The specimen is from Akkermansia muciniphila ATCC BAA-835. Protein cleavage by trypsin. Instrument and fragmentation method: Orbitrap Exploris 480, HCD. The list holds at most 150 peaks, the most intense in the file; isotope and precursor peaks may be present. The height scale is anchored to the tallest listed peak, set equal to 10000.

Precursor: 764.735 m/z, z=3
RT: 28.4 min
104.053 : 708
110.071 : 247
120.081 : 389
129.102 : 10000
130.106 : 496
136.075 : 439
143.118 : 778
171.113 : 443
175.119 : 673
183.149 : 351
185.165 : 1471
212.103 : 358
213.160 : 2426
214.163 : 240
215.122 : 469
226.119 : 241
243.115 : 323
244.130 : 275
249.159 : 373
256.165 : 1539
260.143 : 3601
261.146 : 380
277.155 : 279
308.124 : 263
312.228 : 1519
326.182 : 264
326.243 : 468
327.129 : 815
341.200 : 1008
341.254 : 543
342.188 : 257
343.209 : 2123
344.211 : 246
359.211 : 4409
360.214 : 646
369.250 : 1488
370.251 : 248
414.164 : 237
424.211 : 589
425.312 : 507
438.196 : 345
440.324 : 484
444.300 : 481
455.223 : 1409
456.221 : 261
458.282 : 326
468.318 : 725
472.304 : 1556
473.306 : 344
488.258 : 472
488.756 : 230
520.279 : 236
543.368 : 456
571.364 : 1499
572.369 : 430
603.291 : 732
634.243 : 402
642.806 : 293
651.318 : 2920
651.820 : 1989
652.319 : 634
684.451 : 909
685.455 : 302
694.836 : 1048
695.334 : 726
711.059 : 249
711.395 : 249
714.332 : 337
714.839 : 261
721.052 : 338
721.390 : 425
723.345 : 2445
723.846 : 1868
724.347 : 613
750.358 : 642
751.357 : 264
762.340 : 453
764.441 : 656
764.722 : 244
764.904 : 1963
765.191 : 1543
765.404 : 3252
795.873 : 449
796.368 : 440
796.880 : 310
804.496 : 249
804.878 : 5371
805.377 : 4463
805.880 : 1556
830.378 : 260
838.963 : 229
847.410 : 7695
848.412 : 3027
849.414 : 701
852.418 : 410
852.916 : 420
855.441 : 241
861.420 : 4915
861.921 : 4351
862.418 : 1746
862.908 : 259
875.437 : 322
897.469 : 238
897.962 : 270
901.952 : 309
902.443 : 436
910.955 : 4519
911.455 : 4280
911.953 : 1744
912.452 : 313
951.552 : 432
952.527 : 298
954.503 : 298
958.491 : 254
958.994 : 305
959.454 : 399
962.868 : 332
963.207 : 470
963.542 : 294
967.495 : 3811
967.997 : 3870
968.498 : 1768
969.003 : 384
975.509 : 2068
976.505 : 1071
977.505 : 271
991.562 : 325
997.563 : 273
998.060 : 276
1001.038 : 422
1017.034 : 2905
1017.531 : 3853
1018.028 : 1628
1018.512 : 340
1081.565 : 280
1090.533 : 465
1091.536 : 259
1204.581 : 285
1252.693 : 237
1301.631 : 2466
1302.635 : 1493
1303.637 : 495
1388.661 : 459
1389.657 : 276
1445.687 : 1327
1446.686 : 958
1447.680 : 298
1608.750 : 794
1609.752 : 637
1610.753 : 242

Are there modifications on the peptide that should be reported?
No, none.

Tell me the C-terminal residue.
R, arginine.

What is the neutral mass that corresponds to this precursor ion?
Result 2291.183 Da; calc: (m/z − 1.00728) × 3.

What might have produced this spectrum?
MKVIVIYGSPNDKPFMEPAR (99%)

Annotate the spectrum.
104.053 → immonium M
120.081 → immonium F
136.075 → immonium Y
175.119 → y1
185.165 → internal VI-CO
212.103 → internal PN
213.160 → internal VI
214.163 → internal VI 13C
243.115 → b2-NH3
244.130 → internal DK
249.159 → internal IY-CO
260.143 → b2
261.146 → b2 13C
277.155 → internal IY
308.124 → internal YGS
312.228 → internal VIV
326.182 → y3-NH3
326.243 → internal IVI
327.129 → internal PND
341.200 → b3-H2O
341.254 → internal KVI
342.188 → b3-NH3
343.209 → y3
344.211 → y3 13C
359.211 → b3
360.214 → b3 13C
414.164 → internal SPND
424.211 → y7++
425.312 → internal VIVI
440.324 → internal KVIV
455.223 → y4-NH3
488.258 → y8++
488.756 → y8++ 13C
543.368 → a5
571.364 → b5
572.369 → b5 13C
603.291 → y5
642.806 → y11-NH3++
651.318 → y11++
651.820 → y11++ 13C
652.319 → y11++ 13C2
684.451 → b6
685.455 → b6 13C
694.836 → y12++
695.334 → y12++ 13C
721.052 → y19+++
721.390 → y19+++ 13C
723.345 → y13++
723.846 → y13++ 13C
724.347 → y13++ 13C2
750.358 → y6
751.357 → y6 13C
795.873 → y14-H2O++
796.368 → y14-H2O++ 13C
804.878 → y14++
805.377 → y14++ 13C
805.880 → y14++ 13C2
847.410 → y7
848.412 → y7 13C
849.414 → y7 13C2
852.418 → y15-H2O++
852.916 → y15-H2O++ 13C
861.420 → y15++
861.921 → y15++ 13C
862.418 → y15++ 13C2
901.952 → y16-H2O++
902.443 → y16-NH3++
910.955 → y16++
911.455 → y16++ 13C
911.953 → y16++ 13C2
912.452 → y16++ 13C3
958.491 → y8-NH3
967.495 → y17++
967.997 → y17++ 13C
968.498 → y17++ 13C2
969.003 → y17++ 13C3
975.509 → y8
976.505 → y8 13C
977.505 → y8 13C2
991.562 → b9
1017.034 → y18++
1017.531 → y18++ 13C
1018.028 → y18++ 13C2
1090.533 → y9
1091.536 → y9 13C
1204.581 → y10
1301.631 → y11
1302.635 → y11 13C
1303.637 → y11 13C2
1388.661 → y12
1389.657 → y12 13C
1445.687 → y13
1446.686 → y13 13C
1447.680 → y13 13C2
1608.750 → y14
1609.752 → y14 13C
1610.753 → y14 13C2